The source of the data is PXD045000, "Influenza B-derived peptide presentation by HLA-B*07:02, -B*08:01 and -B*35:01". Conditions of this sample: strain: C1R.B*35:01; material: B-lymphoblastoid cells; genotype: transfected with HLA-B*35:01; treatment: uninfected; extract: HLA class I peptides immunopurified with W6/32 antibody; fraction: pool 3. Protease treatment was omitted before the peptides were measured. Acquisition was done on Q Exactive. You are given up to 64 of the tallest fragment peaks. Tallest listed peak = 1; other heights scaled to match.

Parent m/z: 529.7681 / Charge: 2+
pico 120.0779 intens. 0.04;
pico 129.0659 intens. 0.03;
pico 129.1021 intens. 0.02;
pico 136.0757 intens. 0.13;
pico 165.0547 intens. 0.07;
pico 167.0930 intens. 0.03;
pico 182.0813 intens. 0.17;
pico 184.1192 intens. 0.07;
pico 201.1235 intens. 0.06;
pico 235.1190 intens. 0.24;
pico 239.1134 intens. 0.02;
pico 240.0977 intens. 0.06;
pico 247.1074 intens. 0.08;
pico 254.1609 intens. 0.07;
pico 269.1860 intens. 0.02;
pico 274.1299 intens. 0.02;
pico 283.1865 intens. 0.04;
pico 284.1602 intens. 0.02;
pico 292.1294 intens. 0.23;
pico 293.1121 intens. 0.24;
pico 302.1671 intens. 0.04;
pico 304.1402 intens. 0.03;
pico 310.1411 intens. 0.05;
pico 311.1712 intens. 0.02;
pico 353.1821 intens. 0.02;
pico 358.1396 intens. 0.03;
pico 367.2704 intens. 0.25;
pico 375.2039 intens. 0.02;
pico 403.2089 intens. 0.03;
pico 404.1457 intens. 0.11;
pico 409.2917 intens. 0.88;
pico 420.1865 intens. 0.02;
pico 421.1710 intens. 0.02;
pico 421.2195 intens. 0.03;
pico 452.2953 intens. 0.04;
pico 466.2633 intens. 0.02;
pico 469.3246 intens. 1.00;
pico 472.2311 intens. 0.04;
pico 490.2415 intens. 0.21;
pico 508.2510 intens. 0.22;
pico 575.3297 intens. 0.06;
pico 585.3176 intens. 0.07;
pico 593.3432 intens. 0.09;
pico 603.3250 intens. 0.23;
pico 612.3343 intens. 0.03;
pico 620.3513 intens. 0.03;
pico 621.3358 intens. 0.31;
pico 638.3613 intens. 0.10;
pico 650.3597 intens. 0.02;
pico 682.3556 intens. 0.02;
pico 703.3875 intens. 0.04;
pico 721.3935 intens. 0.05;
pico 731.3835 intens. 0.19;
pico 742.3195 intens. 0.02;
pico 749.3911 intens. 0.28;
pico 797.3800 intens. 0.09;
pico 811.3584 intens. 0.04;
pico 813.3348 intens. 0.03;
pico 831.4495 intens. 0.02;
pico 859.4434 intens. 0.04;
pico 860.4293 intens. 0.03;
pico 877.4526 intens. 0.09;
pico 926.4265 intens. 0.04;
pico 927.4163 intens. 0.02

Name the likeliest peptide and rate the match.
HPSVSLQQY (prob. 0.99)

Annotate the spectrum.
136.0757 is imm Y; 182.0813 is y1; 235.1190 is b2; 284.1602 is int PSV; 292.1294 is y2-H2O; 293.1121 is y2-NH3; 302.1671 is b6-H2O++; 304.1402 is b3-H2O; 310.1411 is y2; 311.1712 is b6++; 375.2039 is b7++; 403.2089 is b4-H2O; 420.1865 is y3-H2O; 421.1710 is y3-NH3; 421.2195 is b4; 490.2415 is b5-H2O; 508.2510 is b5; 593.3432 is a6; 603.3250 is b6-H2O; 612.3343 is int PSVSLQ; 621.3358 is b6; 731.3835 is b7-H2O; 749.3911 is b7; 859.4434 is b8-H2O; 860.4293 is b8-NH3; 877.4526 is b8

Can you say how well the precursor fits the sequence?
With a calculated m/z of 529.7669, the error comes to +2.3 ppm.

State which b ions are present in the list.
b2, b4, b5, b6, b7 and b8.

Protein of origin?
tRNA (32-2'-O)-methyltransferase regulator THADA (THADA, Q6YHU6), residues 720 to 728.

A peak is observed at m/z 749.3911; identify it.
The signal at m/z 749.3911 is annotated b7: the first 7 residues (HPSVSLQ), charge 1+.